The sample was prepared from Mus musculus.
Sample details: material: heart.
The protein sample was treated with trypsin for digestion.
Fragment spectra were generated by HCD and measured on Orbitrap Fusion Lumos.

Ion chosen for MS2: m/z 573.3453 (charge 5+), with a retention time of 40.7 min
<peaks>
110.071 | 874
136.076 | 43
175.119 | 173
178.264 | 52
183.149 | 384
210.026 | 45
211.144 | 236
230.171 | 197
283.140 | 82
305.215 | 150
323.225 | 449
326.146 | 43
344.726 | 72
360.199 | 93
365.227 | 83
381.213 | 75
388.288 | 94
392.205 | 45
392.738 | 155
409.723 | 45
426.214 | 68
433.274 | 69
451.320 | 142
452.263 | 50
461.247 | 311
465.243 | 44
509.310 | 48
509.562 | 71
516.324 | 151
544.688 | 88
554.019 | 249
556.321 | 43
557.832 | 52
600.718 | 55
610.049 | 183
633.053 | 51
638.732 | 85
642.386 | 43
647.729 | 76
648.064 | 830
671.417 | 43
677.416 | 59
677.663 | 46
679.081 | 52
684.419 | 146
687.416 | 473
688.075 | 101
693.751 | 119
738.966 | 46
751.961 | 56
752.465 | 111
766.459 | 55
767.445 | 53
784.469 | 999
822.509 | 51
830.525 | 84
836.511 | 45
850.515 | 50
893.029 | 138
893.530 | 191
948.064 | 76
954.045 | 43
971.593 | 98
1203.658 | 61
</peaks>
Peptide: (tmtpro)-QVRPVTEK(tmtpro)LPANHPLLTGQR (99%)
Modifications: a TMTpro tag on the N-terminus and a TMTpro tag on K8
Formula: C115[13C]14H218N34[15N]4O34
Theoretical neutral mass: 2861.6849 Da
Share of listed intensity explained: 66%
Bonds covered: 12 of 19
Peaks accounted for: immonium H at 110.07, y1 at 175.12, internal-LP-CO at 183.15, internal-LP at 211.14, internal-PAN at 283.14, tag ion at 305.22, b3++ at 344.73, y3 at 360.20, y7++ at 392.74, b1 at 433.27, y8-H2O++ at 452.26, y4 at 461.25, b8+++ at 516.32, b9+++ at 554.02, y5-H2O at 556.32, b7++ at 557.83, b11+++ at 610.05, b12+++ at 648.06, b3-NH3 at 671.42, y6 at 687.42, b13+++ at 693.75, y7-H2O at 766.46, y7-NH3 at 767.45, y7 at 784.47, b9++ at 830.53, b12++ at 971.59, y11 at 1203.66